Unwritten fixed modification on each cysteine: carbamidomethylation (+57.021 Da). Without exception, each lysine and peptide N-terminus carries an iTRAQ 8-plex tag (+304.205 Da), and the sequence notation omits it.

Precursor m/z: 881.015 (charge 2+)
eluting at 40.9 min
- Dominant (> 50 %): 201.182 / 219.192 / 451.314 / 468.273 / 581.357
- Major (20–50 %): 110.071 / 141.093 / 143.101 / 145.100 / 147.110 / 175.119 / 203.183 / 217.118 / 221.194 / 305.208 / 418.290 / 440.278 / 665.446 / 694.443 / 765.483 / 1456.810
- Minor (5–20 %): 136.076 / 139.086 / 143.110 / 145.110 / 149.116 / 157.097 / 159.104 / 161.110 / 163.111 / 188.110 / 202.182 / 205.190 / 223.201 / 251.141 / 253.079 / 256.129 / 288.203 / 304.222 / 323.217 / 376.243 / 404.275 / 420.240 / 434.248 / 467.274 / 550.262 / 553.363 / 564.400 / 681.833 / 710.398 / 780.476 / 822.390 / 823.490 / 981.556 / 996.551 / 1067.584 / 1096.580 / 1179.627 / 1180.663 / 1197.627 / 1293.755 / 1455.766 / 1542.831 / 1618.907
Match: YILATDDTIK, probability 0.99
Modified residues: only the fixed ones | Theoretical neutral mass: 1760.0181 Da | Intensity explained: 38% | Bond coverage: 8 of 9 | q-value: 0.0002 | Measured neutral mass: 1760.015 Da | Order not shown by the fragments: T5-D6
Fragment ions:
136.076,immonium Y
440.278,a1+
451.314,y1+
468.273,b1+
553.363,a2+
564.400,y2+
581.357,b2+
665.446,y3+
694.443,b3+
765.483,b4+
780.476,y4+
981.556,b6+
996.551,y6+
1067.584,y7+
1096.580,b7+
1179.627,b8-H2O+
1180.663,y8+
1197.627,b8+
1293.755,y9+

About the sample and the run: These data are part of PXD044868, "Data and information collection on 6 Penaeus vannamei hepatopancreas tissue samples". The biological material was derived from Penaeus vannamei. Recorded for this sample: material: hepatopancreas; treatment: white spot syndrome virus infection; time: 12 h post infection. Proteolysis was carried out with trypsin. Instrument for these spectra: Q Exactive HF.